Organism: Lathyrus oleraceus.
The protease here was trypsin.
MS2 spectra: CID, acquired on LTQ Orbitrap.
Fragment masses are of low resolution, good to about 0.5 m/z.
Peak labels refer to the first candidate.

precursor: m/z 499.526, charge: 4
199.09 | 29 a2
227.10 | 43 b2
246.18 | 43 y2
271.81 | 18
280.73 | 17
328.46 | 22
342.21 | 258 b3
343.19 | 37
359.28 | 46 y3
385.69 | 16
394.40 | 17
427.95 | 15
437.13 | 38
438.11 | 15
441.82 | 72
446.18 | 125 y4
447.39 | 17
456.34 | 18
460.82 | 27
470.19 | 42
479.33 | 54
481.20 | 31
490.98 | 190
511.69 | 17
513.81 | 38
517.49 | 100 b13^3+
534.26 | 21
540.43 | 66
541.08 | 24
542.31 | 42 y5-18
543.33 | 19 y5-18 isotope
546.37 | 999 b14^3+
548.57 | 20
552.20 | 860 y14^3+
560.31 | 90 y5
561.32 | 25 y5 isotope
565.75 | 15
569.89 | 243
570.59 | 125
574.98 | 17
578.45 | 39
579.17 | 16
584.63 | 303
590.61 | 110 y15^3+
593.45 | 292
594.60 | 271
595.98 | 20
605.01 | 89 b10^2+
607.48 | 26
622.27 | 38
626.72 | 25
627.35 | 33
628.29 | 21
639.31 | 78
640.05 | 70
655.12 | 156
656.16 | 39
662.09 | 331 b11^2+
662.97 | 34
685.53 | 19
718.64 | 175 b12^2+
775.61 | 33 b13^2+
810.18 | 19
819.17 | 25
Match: LLDPHFRDTININSLAR
Estimated confidence: 99%
Monoisotopic mass: 1994.0698 Da | Matched intensity: 55% | Measured neutral mass: 1994.075 Da | Residues the ladder does not order: P4-I10, A16-R17